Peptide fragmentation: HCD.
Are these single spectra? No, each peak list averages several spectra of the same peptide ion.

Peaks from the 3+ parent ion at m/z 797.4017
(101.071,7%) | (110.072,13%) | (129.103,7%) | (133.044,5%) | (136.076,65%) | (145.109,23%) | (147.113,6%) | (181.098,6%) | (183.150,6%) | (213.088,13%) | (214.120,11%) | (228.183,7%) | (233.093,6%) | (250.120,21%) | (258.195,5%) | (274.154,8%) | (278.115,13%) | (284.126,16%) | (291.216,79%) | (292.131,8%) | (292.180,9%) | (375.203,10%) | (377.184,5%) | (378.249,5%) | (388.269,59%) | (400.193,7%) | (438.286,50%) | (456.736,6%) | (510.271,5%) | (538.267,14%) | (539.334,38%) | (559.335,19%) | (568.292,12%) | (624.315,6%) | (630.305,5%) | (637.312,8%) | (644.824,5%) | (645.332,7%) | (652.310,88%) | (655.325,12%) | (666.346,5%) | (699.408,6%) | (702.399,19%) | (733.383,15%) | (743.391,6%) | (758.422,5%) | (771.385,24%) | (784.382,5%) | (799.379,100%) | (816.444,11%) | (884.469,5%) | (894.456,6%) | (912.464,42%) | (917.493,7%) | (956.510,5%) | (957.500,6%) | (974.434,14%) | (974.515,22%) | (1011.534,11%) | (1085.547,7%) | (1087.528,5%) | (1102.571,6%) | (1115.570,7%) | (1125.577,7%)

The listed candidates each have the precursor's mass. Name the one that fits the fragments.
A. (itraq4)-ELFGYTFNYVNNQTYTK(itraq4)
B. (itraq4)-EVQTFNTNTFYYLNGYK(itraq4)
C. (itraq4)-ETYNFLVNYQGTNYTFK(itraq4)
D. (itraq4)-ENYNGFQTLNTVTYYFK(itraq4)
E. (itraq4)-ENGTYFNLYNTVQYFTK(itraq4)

Select C ((itraq4)-ETYNFLVNYQGTNYTFK(itraq4)). How many b and y ions match? 2 for A, 2 for B, 16 for C, 3 for D and 4 for E.

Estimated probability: 99%
Peak labels:
| m/z | ion |
|---|---|
| 101.071 | imm. Q |
| 136.076 | imm. Y |
| 145.109 | whole tag |
| 214.120 | internal VN |
| 250.120 | internal YN-CO |
| 274.154 | b(1)+ |
| 278.115 | internal YN |
| 291.216 | y(1)+ |
| 292.131 | internal YQ |
| 375.203 | b(2)+ |
| 377.184 | internal VNY |
| 438.286 | y(2)+ |
| 510.271 | a(3)+ |
| 538.267 | b(3)+ |
| 539.334 | y(3)+ |
| 624.315 | y(9)-H2O++ |
| 652.310 | b(4)+ |
| 702.399 | y(4)+ |
| 771.385 | a(5)+ |
| 799.379 | b(5)+ |
| 816.444 | y(5)+ |
| 884.469 | a(6)+ |
| 894.456 | b(6)-H2O+ |
| 912.464 | b(6)+ |
| 917.493 | y(6)+ |
| 956.510 | y(7)-H2O+ |
| 957.500 | y(7)-H2O+ iso1 |
| 974.515 | y(7)+ |
| 1011.534 | b(7)+ |
| 1085.547 | y(8)-NH3+ |
| 1102.571 | y(8)+ |
| 1125.577 | b(8)+ |